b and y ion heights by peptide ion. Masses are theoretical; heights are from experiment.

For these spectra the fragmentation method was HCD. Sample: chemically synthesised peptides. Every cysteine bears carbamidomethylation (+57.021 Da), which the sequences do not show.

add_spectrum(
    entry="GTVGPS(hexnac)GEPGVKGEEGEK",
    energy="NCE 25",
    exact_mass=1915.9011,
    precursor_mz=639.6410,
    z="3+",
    peak_list=[(147.113, 100, "y1"), (159.076, 220, "b2"), (258.145, 40, "b3"), (276.155, 20, "y2"), (315.166, 450, "b4"), (333.177, 200, "y3"), (462.219, 140, "y4"), (515.264, 310, "y10^2"), (579.786, 20, "y11^2"), (608.296, 140, "y12^2"), (648.284, 260, "y6"), (776.378, 150, "y7"), (801.878, 310, "y14^2"), (830.389, 799, "y15^2"), (879.923, 90, "y16^2"), (932.468, 20, "y9"), (1029.521, 999, "y10"), (1158.564, 40, "y11"), (1215.585, 120, "y12")]
)

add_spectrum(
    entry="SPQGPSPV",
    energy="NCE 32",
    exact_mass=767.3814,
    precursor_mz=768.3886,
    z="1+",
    peak_list=[(185.092, 130, "b2"), (215.139, 999, "y2"), (302.171, 110, "y3"), (313.151, 110, "b3"), (370.172, 290, "b4"), (399.224, 210, "y4"), (456.245, 270, "y5"), (467.225, 70, "b5"), (554.257, 270, "b6"), (584.304, 70, "y6"), (681.357, 160, "y7")]
)

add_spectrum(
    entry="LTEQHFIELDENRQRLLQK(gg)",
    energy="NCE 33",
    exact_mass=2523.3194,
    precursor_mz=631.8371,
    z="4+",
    peak_list=[(215.139, 260, "b2"), (261.156, 70, "y1"), (585.347, 150, "y8^2"), (609.299, 70, "b5"), (649.868, 250, "y9^2"), (685.036, 320, "y15^3"), (707.381, 130, "y10^2"), (727.722, 50, "y16^3"), (755.398, 80, "b18^3"), (756.367, 110, "b6"), (763.924, 210, "y11^2"), (770.737, 90, "y17^3"), (804.419, 999, "y18^3"), (828.445, 420, "y12^2"), (869.452, 40, "b7"), (877.429, 60, "b14^2"), (884.987, 509, "y13^2"), (958.521, 619, "y14^2"), (1027.051, 310, "y15^2"), (1091.080, 50, "y16^2")]
)

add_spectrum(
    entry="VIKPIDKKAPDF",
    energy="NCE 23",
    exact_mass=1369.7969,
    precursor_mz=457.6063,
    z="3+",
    peak_list=[(166.086, 110, "y1"), (213.160, 90, "b2"), (281.113, 10, "y2"), (353.200, 120, "y6^2"), (378.166, 30, "y3"), (410.714, 10, "y7^2"), (449.203, 10, "y4"), (461.808, 10, "b8^2"), (515.782, 150, "y9^2"), (545.853, 20, "b10^2"), (577.298, 20, "y5"), (579.830, 999, "y10^2"), (603.366, 200, "b11^2"), (636.372, 420, "y11^2"), (666.419, 50, "b6"), (705.393, 10, "y6"), (820.420, 10, "y7"), (1030.557, 30, "y9")]
)

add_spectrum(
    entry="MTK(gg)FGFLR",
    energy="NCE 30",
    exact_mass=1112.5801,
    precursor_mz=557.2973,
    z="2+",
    peak_list=[(175.119, 170, "y1"), (233.095, 140, "b2"), (288.203, 70, "y2"), (435.271, 70, "y3"), (441.253, 290, "y6^2"), (475.233, 200, "b3"), (491.777, 470, "y7^2"), (492.293, 649, "y4"), (622.302, 40, "b4"), (639.361, 999, "y5"), (881.499, 500, "y6"), (982.547, 340, "y7")]
)

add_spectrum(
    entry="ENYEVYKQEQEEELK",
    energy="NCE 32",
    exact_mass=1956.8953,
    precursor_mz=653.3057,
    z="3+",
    peak_list=[(147.113, 380, "y1"), (244.093, 500, "b2"), (260.197, 500, "y2"), (389.239, 140, "y3"), (407.156, 130, "b3"), (516.746, 10, "y8^2"), (518.282, 230, "y4"), (536.199, 40, "b4"), (580.793, 699, "y9^2"), (635.267, 20, "b5"), (647.325, 280, "y5"), (662.325, 999, "y10^2"), (711.859, 679, "y11^2"), (775.383, 280, "y6"), (776.380, 649, "y12^2"), (857.912, 440, "y13^2"), (904.426, 440, "y7"), (914.934, 50, "y14^2"), (1032.484, 599, "y8"), (1160.579, 230, "y9"), (1323.643, 130, "y10"), (1422.711, 20, "y11")]
)

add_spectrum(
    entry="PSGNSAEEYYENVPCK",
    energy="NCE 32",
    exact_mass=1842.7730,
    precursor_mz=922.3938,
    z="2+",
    peak_list=[(147.113, 20, "y1"), (185.092, 60, "b2"), (242.114, 30, "b3"), (307.143, 170, "y2"), (356.156, 100, "b4"), (404.196, 999, "y3"), (443.188, 40, "b5"), (503.265, 70, "y4"), (514.226, 30, "b6"), (617.308, 60, "y5"), (643.268, 50, "b7"), (746.350, 60, "y6"), (772.311, 60, "b8"), (909.413, 90, "y7"), (935.374, 50, "b9"), (1072.477, 70, "y8"), (1098.438, 20, "b10"), (1201.519, 70, "y9"), (1227.480, 30, "b11"), (1330.562, 60, "y10"), (1341.523, 50, "b12"), (1401.599, 40, "y11"), (1440.591, 50, "b13"), (1488.631, 20, "y12"), (1659.696, 20, "y14"), (1746.728, 20, "y15")]
)

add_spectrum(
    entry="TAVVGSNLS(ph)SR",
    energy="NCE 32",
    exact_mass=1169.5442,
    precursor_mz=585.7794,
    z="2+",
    peak_list=[(173.092, 999, "b2"), (175.119, 140, "y1"), (272.160, 679, "b3"), (371.229, 40, "b4"), (499.737, 30, "y9^2"), (515.282, 40, "b6"), (542.233, 30, "y4"), (656.276, 60, "y5"), (743.308, 90, "y6"), (800.330, 589, "y7"), (899.398, 390, "y8"), (998.467, 100, "y9")]
)